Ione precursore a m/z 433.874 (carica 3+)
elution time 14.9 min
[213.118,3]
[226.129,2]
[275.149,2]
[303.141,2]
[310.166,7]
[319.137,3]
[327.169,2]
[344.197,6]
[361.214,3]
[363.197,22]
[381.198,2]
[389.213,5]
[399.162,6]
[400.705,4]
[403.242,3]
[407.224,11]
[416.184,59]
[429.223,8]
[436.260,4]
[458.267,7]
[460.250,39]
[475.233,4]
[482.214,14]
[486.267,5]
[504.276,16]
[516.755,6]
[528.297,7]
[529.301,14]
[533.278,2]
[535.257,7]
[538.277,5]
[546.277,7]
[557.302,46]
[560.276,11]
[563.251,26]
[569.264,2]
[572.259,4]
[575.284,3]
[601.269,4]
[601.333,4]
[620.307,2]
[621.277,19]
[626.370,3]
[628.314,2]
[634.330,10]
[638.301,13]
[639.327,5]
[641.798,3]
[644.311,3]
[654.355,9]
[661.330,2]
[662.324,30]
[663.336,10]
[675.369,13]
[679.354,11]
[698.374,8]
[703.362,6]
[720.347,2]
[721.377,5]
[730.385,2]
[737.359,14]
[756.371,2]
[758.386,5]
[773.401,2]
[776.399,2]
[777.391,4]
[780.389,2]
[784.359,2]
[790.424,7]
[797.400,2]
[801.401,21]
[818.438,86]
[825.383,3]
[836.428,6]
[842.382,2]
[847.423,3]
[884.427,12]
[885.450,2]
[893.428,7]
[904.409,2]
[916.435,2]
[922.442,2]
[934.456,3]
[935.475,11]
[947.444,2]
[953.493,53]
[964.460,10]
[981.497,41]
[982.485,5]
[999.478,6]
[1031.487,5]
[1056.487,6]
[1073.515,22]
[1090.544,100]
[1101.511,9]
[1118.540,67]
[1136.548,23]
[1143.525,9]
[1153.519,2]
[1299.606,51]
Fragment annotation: y2 +HY at 319.137, y3 +Y at 482.214, y4 +R at 638.301, y5 +V at 737.359, y6 +F at 884.427, y7 +D at 999.478, y8 +G at 1056.487, y9 +S at 1143.525, y9²⁺ at 572.259, b4 at 416.184, b5 +F at 563.251, b6 +V at 662.324, b7 +R at 818.438, b8 +Y at 981.497, b9 +H at 1118.540, y4-NH3 at 621.277, y5-NH3 at 720.347, b2-H2O at 226.129, b4-NH3 at 399.162, b6-H2O at 644.311, b7-NH3 at 801.401, b7-H2O²⁺ at 400.705, b8-NH3 at 964.460, b9-NH3 at 1101.511, a5 at 535.257, a6 at 634.330, a7 at 790.424, a8 at 953.493, a9 at 1090.544, precursor at 1299.606, int FVR at 403.242, b6 iso1 at 663.336, b8 iso1 at 982.485
Putative IDs: {"RSGDFVRYHY": "almost certain"}
Modified residues: none
Molecular formula: C59H82N18O16
Calculated monoisotopic mass: 1298.6156 Da
Intensity explained: 62%

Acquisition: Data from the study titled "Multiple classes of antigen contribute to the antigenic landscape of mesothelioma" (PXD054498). Source organism: Homo sapiens. Sample conditions: material: pleural effusion cells; clinical group: epithelioid malignant pleural mesothelioma; extract: HLA class I peptides (W6/32 immunoprecipitation). No protease was added before measurement. Data acquired on Bruker Daltonics timsTOF series.